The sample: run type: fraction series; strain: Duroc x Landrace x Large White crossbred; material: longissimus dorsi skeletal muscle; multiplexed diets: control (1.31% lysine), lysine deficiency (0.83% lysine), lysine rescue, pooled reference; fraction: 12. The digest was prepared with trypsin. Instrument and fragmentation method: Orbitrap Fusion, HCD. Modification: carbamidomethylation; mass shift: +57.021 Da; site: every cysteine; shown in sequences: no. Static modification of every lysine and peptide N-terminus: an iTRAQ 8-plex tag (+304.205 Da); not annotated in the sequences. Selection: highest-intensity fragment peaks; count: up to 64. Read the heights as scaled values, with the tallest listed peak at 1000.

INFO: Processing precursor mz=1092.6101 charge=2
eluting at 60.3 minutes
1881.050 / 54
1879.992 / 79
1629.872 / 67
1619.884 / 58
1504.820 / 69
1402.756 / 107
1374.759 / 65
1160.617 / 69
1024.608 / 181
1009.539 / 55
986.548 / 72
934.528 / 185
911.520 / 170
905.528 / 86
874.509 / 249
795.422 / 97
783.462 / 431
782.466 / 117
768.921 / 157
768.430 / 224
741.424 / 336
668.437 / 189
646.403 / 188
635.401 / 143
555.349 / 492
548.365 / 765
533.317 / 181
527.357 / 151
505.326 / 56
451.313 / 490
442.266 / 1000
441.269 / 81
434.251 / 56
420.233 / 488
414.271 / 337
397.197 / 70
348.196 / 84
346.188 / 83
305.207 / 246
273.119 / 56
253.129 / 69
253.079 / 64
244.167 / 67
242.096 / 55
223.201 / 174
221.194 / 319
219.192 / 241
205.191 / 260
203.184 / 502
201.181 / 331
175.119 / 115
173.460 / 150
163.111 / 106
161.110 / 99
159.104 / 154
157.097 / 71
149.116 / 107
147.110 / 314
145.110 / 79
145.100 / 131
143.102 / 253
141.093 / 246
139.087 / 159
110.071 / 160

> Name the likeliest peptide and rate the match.
HIIDQLSSGFFSPK (near certain)

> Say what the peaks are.
b1 = 442.266 | y2 = 548.365 | b2 = 555.349 | y1 = 451.313 | b4 = 783.462 | a1 = 414.271 | b3 = 668.437 | b6 = 1024.608 | b5 = 911.520 | Imm-H = 110.071 | a2 = 527.357 | y3 = 635.401 | y4 = 782.466 | b10 = 1402.756 | y6 = 986.548 | y8 = 1160.617 | y12 = 1629.872 | a10 = 1374.759